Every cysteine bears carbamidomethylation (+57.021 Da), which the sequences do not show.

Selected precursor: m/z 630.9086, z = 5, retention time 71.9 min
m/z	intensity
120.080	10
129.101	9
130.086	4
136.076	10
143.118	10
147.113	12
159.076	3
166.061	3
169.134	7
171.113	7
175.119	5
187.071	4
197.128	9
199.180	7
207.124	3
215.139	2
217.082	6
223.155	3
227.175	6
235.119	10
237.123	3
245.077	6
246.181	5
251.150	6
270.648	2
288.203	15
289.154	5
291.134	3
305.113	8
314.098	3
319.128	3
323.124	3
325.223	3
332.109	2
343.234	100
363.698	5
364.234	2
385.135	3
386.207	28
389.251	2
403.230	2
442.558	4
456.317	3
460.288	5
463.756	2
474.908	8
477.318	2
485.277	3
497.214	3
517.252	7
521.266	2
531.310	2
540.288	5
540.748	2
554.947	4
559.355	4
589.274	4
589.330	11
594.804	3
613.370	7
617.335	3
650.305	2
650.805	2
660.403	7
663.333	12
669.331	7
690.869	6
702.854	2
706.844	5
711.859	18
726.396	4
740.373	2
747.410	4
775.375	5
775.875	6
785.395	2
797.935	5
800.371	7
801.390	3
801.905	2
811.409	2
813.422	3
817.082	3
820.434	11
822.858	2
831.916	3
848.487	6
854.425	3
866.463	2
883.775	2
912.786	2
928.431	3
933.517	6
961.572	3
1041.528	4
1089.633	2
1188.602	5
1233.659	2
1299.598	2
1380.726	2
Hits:
1) VADESAENCDKSLHTLFGDKLCTVATLR, 0.99
Modifications: only the fixed ones; Molecular formula: C132H216N38O47S2; Theoretical neutral mass: 3149.5121 Da; Source protein: Albumin (ALB, P02768); Location: 78-105
Explained peaks: 120.080 -> Imm-F; 143.118 -> a2+; 171.113 -> b2+; 175.119 -> y1+; 288.203 -> y2+; 389.251 -> y3+; 460.288 -> y4+; 531.310 -> y9++; 559.355 -> y5+; 617.335 -> y11++; 660.403 -> y6+; 690.869 -> y12++; 747.410 -> y13++; 797.935 -> y14++; 817.082 -> y21+++; 820.434 -> y7+; 866.463 -> y15++; 883.775 -> y23+++; 912.786 -> y24+++; 933.517 -> y8+; 1233.659 -> y11+; 1380.726 -> y12+

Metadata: Taxonomy: Homo sapiens. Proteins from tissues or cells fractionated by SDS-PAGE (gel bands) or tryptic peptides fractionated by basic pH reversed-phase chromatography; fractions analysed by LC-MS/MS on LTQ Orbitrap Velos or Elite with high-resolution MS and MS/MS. Recorded for this sample: clinical group: histologically normal; time: fetal; material: liver; extract: basic reversed-phase peptide fractionation; method: basic reversed-phase fractionation, LTQ Orbitrap Elite; fraction: 18. Fragmentation: HCD.